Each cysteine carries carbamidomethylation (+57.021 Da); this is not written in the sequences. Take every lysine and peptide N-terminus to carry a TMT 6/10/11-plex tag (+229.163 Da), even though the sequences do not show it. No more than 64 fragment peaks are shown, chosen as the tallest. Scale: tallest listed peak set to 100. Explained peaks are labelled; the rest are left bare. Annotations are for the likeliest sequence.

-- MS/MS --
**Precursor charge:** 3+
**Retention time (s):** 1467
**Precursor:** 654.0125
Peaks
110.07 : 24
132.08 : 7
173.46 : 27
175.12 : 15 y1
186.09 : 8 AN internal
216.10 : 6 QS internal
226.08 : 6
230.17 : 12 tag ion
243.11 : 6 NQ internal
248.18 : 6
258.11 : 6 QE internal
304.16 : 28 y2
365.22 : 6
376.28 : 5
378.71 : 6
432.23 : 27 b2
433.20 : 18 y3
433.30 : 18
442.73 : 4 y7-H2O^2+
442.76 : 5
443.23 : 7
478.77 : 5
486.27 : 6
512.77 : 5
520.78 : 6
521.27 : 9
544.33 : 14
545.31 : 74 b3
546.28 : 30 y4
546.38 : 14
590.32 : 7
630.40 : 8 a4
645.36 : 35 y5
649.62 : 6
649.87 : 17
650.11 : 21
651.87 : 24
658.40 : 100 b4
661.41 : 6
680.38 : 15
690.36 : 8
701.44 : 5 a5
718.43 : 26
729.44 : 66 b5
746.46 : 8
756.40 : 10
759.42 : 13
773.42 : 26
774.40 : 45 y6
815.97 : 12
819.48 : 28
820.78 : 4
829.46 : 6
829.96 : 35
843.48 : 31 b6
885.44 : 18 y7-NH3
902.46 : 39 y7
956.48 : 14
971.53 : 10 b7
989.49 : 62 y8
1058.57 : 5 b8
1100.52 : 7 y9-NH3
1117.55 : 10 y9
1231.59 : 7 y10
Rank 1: SDLLANQSQEVLEER
Assignment confidence: 0.99
Mods: only the fixed ones
Formula: C79[13C]4H139N22[15N]O31
Theoretical neutral mass: 1959.0112 Da
Cleavages seen: 13 of 14
Species: Homo sapiens
Residues whose order the peaks leave open: S1-D2

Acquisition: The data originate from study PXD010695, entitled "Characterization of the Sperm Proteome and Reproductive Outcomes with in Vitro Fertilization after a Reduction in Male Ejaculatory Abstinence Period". The sample originates from Homo sapiens. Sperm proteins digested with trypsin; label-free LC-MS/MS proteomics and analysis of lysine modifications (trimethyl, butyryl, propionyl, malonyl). Recorded for this sample: material: sperm from semen; clinical group: normal. Protein cleavage by trypsin. Mass spectrometer: Orbitrap Fusion. Fragmentation method: HCD.